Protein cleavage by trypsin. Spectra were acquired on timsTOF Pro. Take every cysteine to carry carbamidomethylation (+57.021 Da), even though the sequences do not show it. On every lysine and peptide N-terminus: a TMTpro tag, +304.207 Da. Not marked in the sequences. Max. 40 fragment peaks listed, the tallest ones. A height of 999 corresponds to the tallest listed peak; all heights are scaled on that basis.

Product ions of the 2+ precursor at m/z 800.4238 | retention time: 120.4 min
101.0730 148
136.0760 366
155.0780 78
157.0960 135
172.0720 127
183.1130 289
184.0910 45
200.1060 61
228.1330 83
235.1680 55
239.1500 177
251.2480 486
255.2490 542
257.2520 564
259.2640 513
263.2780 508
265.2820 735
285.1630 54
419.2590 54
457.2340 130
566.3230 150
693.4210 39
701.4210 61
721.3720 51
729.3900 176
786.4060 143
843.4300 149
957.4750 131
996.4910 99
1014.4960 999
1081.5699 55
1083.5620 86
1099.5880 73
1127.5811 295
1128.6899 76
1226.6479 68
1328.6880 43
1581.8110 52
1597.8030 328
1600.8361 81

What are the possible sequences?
{"NFYGGNGIVGAQV": "99%"}

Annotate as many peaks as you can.
ion	m/z
immonium Y	136.0760
y2-H2O	228.1330
b1	419.2590
b2	566.3230
b3	729.3900
b4	786.4060
b5	843.4300
b6	957.4750
b7-H2O	996.4910
b7	1014.4960
a8	1099.5880
b8	1127.5811
b9	1226.6479

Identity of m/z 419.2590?
What appears at m/z 419.2590 is b1, namely the first residue (N), charge 1+.

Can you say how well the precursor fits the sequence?
The m/z calculates to 800.4261, so the error is -2.9 ppm.

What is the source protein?
Pyruvate dehydrogenase E1 component subunit alpha (LOC100772790, A0A061ILA3), residues 161 to 173; the same sequence is also encoded elsewhere (other genes: 1).